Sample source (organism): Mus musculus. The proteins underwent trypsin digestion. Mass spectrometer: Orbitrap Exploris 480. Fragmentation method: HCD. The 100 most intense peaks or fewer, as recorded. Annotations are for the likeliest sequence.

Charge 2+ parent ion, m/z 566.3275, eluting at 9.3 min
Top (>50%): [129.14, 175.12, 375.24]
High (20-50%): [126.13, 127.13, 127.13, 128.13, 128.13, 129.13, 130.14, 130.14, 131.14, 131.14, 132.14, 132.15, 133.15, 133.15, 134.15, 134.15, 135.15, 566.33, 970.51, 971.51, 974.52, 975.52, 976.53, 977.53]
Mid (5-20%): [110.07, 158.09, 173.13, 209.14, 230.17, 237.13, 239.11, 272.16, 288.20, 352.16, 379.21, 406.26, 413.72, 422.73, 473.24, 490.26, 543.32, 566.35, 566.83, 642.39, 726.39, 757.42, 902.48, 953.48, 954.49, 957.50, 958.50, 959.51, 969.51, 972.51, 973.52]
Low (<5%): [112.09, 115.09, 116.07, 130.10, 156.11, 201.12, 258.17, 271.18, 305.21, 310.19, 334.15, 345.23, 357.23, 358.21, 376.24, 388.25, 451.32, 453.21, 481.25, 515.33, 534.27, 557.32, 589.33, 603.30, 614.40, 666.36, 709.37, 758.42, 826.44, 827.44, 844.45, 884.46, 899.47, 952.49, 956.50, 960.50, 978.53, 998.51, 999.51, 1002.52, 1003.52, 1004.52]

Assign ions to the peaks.
y1 = 175.12; y2 = 288.20; y3 = 375.24; y4 = 490.26; y5 = 589.33; y6 = 726.39; b1 = 406.26; b2 = 543.32; b3 = 642.39; b4 = 757.42; b4²⁺ = 379.21; b5 = 844.45; b5²⁺ = 422.73; y1-NH3 = 158.09; y2-NH3 = 271.18; y3-H2O = 357.23; y3-NH3 = 358.21; y4-NH3 = 473.24; y6-NH3 = 709.37; b5-H2O = 826.44; b5-H2O²⁺ = 413.72; a2 = 515.33; a3 = 614.40; p-H2O²⁺ = 557.32; p²⁺ = 566.33; internal SL-CO = 173.13; internal SL = 201.12; internal HV-CO = 209.14; internal HV = 237.13; internal HVD = 352.16; imm. H = 110.07; imm. R-NH3 = 112.09; whole tag = 305.21; reporter ion = 126.13; reporter ion = 127.13; reporter ion = 127.13; reporter ion = 128.13; reporter ion = 128.13; reporter ion = 129.13; reporter ion = 129.14; reporter ion = 130.14; reporter ion = 130.14; reporter ion = 131.14; reporter ion = 131.14; reporter ion = 132.14; reporter ion = 132.15; reporter ion = 133.15; reporter ion = 133.15; reporter ion = 134.15; reporter ion = 134.15; reporter ion = 135.15; y3 isotope = 376.24; p²⁺ isotope = 566.83; b4 isotope = 758.42

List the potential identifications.
- [TMTpro]-THVDSLR [99%]

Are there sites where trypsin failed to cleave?
Missed cleavages: none.